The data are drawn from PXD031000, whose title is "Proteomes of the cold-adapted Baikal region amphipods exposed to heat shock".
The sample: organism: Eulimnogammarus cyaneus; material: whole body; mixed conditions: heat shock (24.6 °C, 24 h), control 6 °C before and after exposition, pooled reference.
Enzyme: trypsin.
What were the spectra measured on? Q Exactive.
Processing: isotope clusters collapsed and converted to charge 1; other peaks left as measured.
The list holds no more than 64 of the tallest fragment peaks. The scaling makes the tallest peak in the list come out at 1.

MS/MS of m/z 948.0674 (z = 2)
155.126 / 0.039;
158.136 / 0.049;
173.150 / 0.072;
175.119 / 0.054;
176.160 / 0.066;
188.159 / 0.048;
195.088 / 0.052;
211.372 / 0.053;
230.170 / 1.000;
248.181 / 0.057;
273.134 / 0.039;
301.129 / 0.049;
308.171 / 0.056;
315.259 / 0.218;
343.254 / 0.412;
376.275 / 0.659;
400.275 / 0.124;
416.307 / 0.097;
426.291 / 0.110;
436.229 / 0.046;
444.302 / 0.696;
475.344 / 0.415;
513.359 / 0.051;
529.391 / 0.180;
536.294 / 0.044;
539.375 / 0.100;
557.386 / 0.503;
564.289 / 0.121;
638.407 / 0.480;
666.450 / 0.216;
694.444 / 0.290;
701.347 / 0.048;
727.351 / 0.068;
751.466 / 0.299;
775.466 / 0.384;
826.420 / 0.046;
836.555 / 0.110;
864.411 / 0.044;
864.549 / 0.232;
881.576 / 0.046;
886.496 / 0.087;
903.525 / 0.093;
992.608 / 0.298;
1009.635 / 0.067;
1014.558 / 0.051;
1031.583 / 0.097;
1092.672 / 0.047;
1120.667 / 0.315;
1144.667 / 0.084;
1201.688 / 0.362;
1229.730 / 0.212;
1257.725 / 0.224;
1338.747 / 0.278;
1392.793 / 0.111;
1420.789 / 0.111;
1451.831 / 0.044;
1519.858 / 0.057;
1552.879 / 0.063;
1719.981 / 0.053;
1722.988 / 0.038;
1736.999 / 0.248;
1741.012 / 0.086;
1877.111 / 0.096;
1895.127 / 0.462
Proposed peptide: [+229.1629]-LTLHGLQQHYVK[+229.1629]
P(correct): 99%
Mods: a TMT 6/10/11-plex tag on the N-terminus and a TMT 6/10/11-plex tag on K12; Elemental formula: C82[13C]8H145N21[15N]2O21; Theoretical neutral mass: 1894.1194 Da; Error: +0.4 ppm; Explained intensity: 86%; Cleavages seen: 11 of 11; Precursor neutral mass: 1894.120 Da; Residues the ladder does not order: none
Annotation: 195.088 internal HG, 230.170 tag ion, 273.134 internal HY-CO, 301.129 internal HY, 308.171 internal LHG, 315.259 a1, 343.254 b1, 376.275 y1, 416.307 a2, 426.291 b2-H2O, 436.229 internal HGLQ, 444.302 b2, 475.344 y2, 529.391 a3, 539.375 b3-H2O, 557.386 b3, 638.407 y3, 666.450 a4, 694.444 b4, 751.466 b5, 775.466 y4, 836.555 a6, 864.549 b6, 886.496 y5-NH3, 903.525 y5, 992.608 b7, 1014.558 y6-NH3, 1031.583 y6, 1092.672 a8, 1120.667 b8, 1144.667 y7, 1201.688 y8, 1229.730 a9, 1257.725 b9, 1338.747 y9, 1392.793 a10, 1420.789 b10, 1451.831 y10, 1519.858 b11, 1552.879 y11, 1895.127 p